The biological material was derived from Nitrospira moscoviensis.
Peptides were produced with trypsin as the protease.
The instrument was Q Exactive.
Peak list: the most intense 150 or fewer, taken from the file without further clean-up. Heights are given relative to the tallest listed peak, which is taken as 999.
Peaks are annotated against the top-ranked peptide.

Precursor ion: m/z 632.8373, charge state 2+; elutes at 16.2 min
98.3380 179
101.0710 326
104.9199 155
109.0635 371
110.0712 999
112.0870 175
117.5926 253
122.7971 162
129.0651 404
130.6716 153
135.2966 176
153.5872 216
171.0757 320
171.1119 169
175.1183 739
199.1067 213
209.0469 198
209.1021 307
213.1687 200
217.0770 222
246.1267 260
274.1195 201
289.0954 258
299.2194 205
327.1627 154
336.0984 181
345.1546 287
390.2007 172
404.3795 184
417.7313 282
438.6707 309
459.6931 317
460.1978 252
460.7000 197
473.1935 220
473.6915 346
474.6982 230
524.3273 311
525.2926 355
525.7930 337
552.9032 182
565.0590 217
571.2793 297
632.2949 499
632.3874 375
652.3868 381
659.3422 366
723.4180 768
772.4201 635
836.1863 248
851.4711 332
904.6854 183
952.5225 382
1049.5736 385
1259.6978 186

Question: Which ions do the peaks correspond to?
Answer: 175.12 y(1) +R, 524.33 y(4) +HVI, 652.39 y(5) +Q, 723.42 y(6) +A, 851.47 y(7) +Q, 952.52 y(8) +T, 1049.57 y(9) +P, 525.29 y(9)^2, 129.07 b(2) +GA, 417.73 y(7)-NH3^2, 101.07 a(2), 327.16 internal PTQ, 110.07 imm(H), 112.09 imm(R-NH3), 525.79 y(9)^2 iso1

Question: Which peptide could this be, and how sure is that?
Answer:
1) GASPTQAQHVIR (secure, 99%)

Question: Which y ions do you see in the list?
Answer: y1, y4, y5, y6, y7, y8 and y9.